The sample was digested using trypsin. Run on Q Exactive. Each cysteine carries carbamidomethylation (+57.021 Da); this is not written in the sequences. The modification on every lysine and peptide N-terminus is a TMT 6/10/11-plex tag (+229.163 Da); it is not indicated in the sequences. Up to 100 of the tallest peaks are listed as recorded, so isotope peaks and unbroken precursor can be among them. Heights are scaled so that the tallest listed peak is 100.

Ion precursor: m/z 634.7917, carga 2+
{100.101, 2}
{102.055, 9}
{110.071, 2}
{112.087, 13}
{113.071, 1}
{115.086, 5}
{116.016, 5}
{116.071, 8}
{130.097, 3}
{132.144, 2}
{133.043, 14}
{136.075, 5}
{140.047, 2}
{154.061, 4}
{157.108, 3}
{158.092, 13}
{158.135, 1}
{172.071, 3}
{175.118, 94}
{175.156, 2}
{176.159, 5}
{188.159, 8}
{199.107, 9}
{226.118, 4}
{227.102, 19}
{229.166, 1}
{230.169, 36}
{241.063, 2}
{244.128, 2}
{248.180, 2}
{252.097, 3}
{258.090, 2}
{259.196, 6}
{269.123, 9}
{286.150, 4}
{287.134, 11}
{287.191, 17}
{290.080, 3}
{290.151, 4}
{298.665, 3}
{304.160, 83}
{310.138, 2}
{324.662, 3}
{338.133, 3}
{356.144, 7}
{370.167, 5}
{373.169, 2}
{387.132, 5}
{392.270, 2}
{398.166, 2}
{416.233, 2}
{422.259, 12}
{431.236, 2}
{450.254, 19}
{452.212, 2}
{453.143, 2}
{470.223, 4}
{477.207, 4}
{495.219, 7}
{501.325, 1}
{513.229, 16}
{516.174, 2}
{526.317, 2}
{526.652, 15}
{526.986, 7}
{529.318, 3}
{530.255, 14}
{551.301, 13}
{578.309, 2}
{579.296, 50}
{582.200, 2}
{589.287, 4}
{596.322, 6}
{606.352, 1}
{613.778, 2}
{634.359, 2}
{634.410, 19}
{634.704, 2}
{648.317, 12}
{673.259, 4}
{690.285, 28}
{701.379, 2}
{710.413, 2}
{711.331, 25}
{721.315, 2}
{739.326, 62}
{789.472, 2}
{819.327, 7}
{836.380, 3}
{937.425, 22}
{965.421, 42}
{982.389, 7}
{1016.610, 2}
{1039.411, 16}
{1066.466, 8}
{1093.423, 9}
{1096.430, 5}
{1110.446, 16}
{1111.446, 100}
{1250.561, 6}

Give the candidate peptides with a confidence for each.
GYECPEER
Chance of being right: 0.99
Close rivals: none

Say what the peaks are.
175.118 y1, 304.160 y2, 739.326 b4, 579.296 b3, 965.421 b6, 230.169 intact tag, 690.285 y5, 711.331 a4, 937.425 a6, 227.102 int PE, 450.254 b2, 287.191 b1, 513.229 y4-NH3, 530.255 y4, 133.043 immonium C(cam), 551.301 a3, 112.087 immonium R-NH3, 158.092 y1-NH3, 422.259 a2, 287.134 y2-NH3, 199.107 int PE-CO, 102.055 immonium E, 982.389 y7, 356.144 int PEE, 819.327 y6, 259.196 a1, 136.075 immonium Y, 387.132 int ECP, 673.259 y5-NH3, 286.150 y2-H2O, 338.133 int PEE-H2O, 157.108 y1-H2O, 290.080 int EC, 836.380 b5, 721.315 b4-H2O, 258.090 int CP, 516.174 int ECPE, 453.143 int YEC

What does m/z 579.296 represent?
You are looking at b3 at m/z 579.296, which corresponds to the first 3 residues (GYE), charge 1+.

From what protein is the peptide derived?
Protein DD3-3 (NEMVEDRAFT_v1g190366, A7SJ97), residues 170 to 177; number of other genes with the same peptide: 4.